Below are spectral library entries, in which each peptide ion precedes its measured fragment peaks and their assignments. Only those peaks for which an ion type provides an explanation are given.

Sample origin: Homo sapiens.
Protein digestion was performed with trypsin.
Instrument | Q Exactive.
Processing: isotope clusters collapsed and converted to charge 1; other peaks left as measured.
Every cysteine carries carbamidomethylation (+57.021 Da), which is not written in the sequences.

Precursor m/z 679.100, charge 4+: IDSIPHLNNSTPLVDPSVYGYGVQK
129.103 44 y_1-H2O
136.076 405 Imm-Y
147.113 99 y_1
157.097 62 int(GV)
167.081 92 int(PS-H2O)
183.149 135 int(IP-CO)
185.092 87 int(PS)
201.124 68 a_2
211.144 177 int(IP)
229.119 97 b_2
258.145 52 y_2-NH3
266.150 66 int(PSV-H2O)
275.171 65 y_2
284.158 48 int(PSV)
298.140 64 b_3-H2O
310.213 53 int(PLV)
316.151 53 b_3
425.239 494 int(PLVD)
431.261 102 y_4
594.324 115 y_5
651.346 579 y_6
814.408 999 y_7
913.479 174 y_8
1000.509 158 y_9
1073.536 83 b_10-H2O
1091.541 44 b_10
1097.563 943 y_10
1174.585 323 b_11-H2O
1192.592 376 b_11
1212.588 76 y_11
1271.640 151 b_12-H2O
1402.733 114 b_13
1501.808 60 b_14
1521.793 77 y_14
1616.833 124 b_15
Confidence: almost certain, 99%

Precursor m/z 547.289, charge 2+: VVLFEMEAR
120.081 939 Imm-F
171.149 637 a_2
175.118 118 y_1
199.143 799 b_2
506.239 91 y_4
635.280 217 y_5
782.348 796 y_6
895.429 999 y_7
Confidence: almost certain, 99%

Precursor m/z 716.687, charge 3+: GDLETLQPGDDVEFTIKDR
101.071 19 Imm-Q
175.119 44 y_1
187.144 18 int(TL-CO)
215.137 20 int(TL)
242.149 14 int(LQ)
243.133 23 int(LE)
286.139 39 b_3
343.197 12 int(TLQ)
385.134 22 int(PGDD)
415.187 17 b_4
498.223 14 b_5-H2O
514.299 16 y_4-NH3
516.237 18 b_5
629.307 26 b_6
647.814 19 y_11++
751.368 125 y_13-H2O++
779.438 36 y_6
816.912 17 y_14++
867.444 16 y_15++
908.479 55 y_7
931.959 20 y_16++
1007.543 22 y_8
1122.572 16 y_9
1294.624 14 y_11
1391.678 999 y_12
1502.718 317 y_13-NH3
1519.723 24 y_13
Confidence: almost certain, 99%